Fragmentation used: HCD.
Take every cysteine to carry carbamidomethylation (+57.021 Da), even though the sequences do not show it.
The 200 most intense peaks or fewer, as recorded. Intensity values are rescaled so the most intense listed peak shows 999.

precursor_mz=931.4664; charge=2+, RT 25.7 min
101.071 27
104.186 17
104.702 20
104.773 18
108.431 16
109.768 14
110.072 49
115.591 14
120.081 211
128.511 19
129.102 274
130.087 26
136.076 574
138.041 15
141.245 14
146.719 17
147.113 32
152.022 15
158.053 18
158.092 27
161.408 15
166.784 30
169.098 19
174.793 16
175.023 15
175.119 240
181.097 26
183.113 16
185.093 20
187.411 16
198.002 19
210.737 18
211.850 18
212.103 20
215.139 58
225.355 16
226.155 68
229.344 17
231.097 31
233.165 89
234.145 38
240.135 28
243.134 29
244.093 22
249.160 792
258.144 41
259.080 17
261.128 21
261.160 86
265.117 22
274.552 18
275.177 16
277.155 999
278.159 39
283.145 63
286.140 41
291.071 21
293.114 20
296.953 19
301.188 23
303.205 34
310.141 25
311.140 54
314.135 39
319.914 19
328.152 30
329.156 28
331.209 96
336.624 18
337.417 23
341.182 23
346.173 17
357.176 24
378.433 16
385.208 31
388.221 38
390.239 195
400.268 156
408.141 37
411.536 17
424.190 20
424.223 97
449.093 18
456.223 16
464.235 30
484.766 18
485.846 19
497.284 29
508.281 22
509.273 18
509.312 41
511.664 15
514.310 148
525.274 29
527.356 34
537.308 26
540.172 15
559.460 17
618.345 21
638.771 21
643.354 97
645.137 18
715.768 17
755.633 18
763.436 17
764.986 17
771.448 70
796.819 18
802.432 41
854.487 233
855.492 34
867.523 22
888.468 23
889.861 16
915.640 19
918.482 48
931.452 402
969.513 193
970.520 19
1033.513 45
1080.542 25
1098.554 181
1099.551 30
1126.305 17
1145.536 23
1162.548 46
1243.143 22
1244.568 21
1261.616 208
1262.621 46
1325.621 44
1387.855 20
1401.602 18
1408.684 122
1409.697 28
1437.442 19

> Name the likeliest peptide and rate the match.
* LYLFYEDM(ox)KENPKR: confident, 99%

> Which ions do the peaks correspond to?
120.081 (immonium F), 136.076 (immonium Y), 158.092 (y_1-NH3), 175.119 (y_1), 212.103 (int. NP), 226.155 (int. PK), 233.165 (int. LF-CO), 240.135 (int. KE-H2O), 244.093 (int. EN), 249.160 (a_2), 258.144 (int. KE), 261.160 (int. LF), 265.117 (int. YE-CO), 277.155 (b_2), 278.159 (b_2 isotope), 283.145 (int. FY-CO), 293.114 (int. YE), 311.140 (int. FY), 390.239 (b_3), 400.268 (y_3), 408.141 (int. YED), 424.223 (int. YLF), 497.284 (y_4-NH3), 509.312 (a_4), 514.310 (y_4), 537.308 (b_4), 643.354 (y_5), 771.448 (y_6), 854.487 (y_7-CH4SO), 855.492 (y_7-CH4SO isotope), 918.482 (y_7), 969.513 (y_8-CH4SO), 970.520 (y_8-CH4SO isotope), 1033.513 (y_8), 1098.554 (y_9-CH4SO), 1099.551 (y_9-CH4SO isotope), 1145.536 (y_9-NH3), 1162.548 (y_9), 1261.616 (y_10-CH4SO), 1262.621 (y_10-CH4SO isotope), 1325.621 (y_10), 1408.684 (y_11-CH4SO), 1409.697 (y_11-CH4SO isotope)

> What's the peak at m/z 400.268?
m/z: 400.268 | Ion: y_3 | Description: the last 3 residues (PKR), charge 1+

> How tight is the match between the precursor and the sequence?
The theoretical value, m/z 931.4613, yields a relative error of +5.5 ppm.

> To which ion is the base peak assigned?
m/z 277.155 = b_2; the first 2 residues (LY), charge 1+.

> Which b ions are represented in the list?
b2, b3 and b4.